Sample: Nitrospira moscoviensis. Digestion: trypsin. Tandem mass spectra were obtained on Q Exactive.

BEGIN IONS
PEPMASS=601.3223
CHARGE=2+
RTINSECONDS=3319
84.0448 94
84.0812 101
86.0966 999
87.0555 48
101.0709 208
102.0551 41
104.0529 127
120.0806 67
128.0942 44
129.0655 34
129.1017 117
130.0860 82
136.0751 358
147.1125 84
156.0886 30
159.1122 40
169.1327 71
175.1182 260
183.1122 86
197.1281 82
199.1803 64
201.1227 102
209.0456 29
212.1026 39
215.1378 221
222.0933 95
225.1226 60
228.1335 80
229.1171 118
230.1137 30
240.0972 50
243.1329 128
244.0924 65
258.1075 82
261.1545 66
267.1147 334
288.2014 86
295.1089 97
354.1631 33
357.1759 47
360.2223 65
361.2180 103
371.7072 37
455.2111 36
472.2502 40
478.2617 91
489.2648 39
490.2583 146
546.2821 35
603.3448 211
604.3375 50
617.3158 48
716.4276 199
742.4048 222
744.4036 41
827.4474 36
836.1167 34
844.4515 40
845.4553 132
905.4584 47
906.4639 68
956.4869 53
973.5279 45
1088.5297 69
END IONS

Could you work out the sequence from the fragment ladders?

The precursor appears at m/z 601.3223 with charge 2+; its neutral mass is 1200.630 Da.

The y-ion series, read from the C-terminus, with a start of 19.018 (water plus a proton):
y1 175.1182: +156.1004 = R
y3 361.2180: +186.0998 = perhaps S + V (order unknown)
y4 490.2583: +129.0403 = E
y5 603.3448: +113.0865 = L/I
y6 716.4276: +113.0828 = L/I
y8 973.5279: +257.1003 = perhaps A + W, or E + Q (order unknown)
Delta (MH+ - last y): 228.11 = perhaps D + L/I, or E + V, or M + P (order unknown)

b ladder (N-terminus first), start = proton (1.007):
b2 229.1171: +228.1098 = perhaps D + L/I, or E + V, or M + P (order unknown)
b3 357.1759: +128.0588 = Q

Joining the ladders at b 357.1759 and y 716.4276: 129.04 = E

These singly charged ions give only part of the sequence: [228.1098 Da]QELLE[186.0998 Da]R. Read L as L or I.

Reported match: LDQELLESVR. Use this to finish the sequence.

Gap 228.1098 -> LD (228.111)
Gap 186.0998 -> SV (186.100)
Total: 1200.635 Da calculated, 1200.630 Da from the precursor.

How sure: 99%
Peaks accounted for: y(1) = 175.1182, y(3) = 361.2180, y(4) = 490.2583, y(5) = 603.3448, y(6) = 716.4276, y(8) = 973.5279, b(2) = 229.1171, b(3) = 357.1759, y(4)-H2O = 472.2502, y(8)-H2O++ = 478.2617, a(2) = 201.1227, imm(E-H2O) = 84.0448, imm(L/I) = 86.0966, imm(Q) = 101.0709, imm(E) = 102.0551